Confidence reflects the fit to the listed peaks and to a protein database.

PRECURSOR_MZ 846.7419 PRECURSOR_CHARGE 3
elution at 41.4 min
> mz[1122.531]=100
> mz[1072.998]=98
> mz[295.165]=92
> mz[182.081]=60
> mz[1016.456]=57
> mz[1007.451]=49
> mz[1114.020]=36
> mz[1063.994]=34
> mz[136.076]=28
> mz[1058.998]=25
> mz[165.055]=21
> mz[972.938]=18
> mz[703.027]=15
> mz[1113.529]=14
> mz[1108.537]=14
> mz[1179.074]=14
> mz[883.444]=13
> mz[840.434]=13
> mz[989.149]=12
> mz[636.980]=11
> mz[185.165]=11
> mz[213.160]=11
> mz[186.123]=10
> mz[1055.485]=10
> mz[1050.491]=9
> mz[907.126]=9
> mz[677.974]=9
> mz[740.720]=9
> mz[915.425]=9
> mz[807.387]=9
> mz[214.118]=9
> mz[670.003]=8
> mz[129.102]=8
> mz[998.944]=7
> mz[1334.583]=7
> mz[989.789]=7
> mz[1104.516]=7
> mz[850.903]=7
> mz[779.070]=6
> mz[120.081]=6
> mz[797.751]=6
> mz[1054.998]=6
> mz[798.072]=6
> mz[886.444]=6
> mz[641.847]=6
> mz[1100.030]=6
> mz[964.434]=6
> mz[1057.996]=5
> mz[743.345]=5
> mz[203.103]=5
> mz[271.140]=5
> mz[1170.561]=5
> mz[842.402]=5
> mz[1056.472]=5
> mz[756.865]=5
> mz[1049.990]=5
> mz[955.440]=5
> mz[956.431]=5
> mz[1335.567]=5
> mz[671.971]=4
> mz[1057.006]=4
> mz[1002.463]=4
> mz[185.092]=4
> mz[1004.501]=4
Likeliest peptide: KERPTPSLNNNC[Carbamidomethyl]TTSEDSLVLY
Confidence: 90%
Next best: none
Modifications: carbamidomethylation on C12
Formula: C106H172N30O40S
Monoisotopic mass: 2537.2068 Da
Mass error: -1.1 ppm
Protein match: Bifunctional glutamate/proline--tRNA ligase (EPRS1, P07814)
Protein's organism: Homo sapiens
Neutral mass: 2537.204 Da
Peak identities: 1122.531 -> b20^2; 1072.998 -> b19^2; 295.165 -> y2; 182.081 -> y1; 1016.456 -> b18^2; 1007.451 -> b18-18^2; 1114.020 -> b20-17^2; 1063.994 -> b19-18^2; 136.076 -> Y immonium; 972.938 -> b17^2; 1113.529 -> b20-18^2; 1179.074 -> b21^2; 185.165 -> int(LV-28); 213.160 -> int(LV); 915.425 -> b16^2; 807.387 -> b14^2; 850.903 -> b15^2; 964.434 -> b17-17^2; 203.103 -> int(TT); 1170.561 -> b21-17^2; 756.865 -> b13^2; 185.092 -> int(PS)

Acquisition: organism=Homo sapiens. Experimental condition: strain: HEK 293T; extract: chymotrypsin digest. Digest: chymotrypsin. Peptides were fragmented with HCD and the spectra were recorded on Q Exactive.